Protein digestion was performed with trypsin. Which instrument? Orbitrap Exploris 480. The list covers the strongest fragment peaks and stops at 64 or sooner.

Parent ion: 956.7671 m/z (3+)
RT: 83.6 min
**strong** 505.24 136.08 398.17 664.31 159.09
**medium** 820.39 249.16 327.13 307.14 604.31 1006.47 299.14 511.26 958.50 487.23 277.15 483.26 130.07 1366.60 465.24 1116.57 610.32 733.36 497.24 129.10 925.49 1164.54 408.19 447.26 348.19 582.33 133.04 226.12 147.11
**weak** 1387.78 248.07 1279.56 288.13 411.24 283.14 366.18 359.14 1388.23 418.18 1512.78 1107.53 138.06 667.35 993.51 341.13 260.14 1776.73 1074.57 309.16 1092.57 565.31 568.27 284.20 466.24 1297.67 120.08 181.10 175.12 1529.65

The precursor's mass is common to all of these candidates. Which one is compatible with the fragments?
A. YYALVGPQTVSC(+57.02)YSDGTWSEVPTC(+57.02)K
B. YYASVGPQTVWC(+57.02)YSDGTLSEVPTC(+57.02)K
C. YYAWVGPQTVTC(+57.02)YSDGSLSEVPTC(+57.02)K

Select A (YYALVGPQTVSC(+57.02)YSDGTWSEVPTC(+57.02)K). The matched b and y ions number 19 for A, 9 for B and 10 for C.

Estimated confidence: very high, 99%
Annotation: 505.24 y4, 136.08 Y immonium, 398.17 b3, 159.09 W immonium, 820.39 y7, 327.13 b2, 307.14 y2, 604.31 y5, 1006.47 y8, 299.14 a2, 511.26 b4, 487.23 y4-H2O, 483.26 a4, 1366.60 y12, 610.32 b5, 733.36 y6, 129.10 y1-H2O, 1164.54 y10, 447.26 internal-YALV, 348.19 internal-YAL, 582.33 a5, 133.04 C(cam) immonium, 226.12 internal-PQ, 147.11 y1, 248.07 internal-SC(+57.02), 1279.56 y11, 288.13 internal-TW, 283.14 internal-GPQ, 359.14 internal-PTC(+57.02), 667.35 b6, 993.51 b9, 341.13 internal-PTC(+57.02)-H2O, 260.14 internal-TW-CO, 1776.73 y15, 1074.57 b10-H2O, 1092.57 b10, 284.20 internal-ALV, 1529.65 y13